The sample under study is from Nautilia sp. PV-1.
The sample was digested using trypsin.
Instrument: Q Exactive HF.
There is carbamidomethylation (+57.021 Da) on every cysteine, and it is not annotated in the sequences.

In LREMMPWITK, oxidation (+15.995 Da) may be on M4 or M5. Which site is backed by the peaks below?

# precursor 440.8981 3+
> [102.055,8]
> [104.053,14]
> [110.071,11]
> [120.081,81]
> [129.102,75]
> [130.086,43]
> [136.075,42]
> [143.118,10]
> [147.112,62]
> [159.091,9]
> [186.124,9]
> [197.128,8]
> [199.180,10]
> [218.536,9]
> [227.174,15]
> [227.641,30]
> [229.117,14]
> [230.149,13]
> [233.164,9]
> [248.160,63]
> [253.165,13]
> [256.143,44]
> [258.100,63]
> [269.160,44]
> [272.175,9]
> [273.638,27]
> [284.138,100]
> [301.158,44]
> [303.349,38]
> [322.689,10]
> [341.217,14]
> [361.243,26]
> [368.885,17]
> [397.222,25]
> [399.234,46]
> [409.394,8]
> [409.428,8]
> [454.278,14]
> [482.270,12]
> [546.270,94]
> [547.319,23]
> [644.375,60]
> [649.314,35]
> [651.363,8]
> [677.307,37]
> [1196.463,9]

The evidence from b4++ at 273.638 and b4 at 546.270 fits M4 and not M5. Site assignment: M4 (LREM(ox)MPWITK).

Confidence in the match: 0.99
Fragment matches:
ion	m/z
y1	147.112
y2	248.160
y3	361.243
y4	547.319
y5	644.375
y5++	322.689
b3	399.234
b4	546.270
b4++	273.638
b5	677.307
y1-H2O	129.102
y1-NH3	130.086
y2-H2O	230.149
b2-NH3	253.165
b4-CH4SO	482.270
a5	649.314
int. PWI	397.222
Imm-E	102.055
Imm-M	104.053
Imm-W	159.091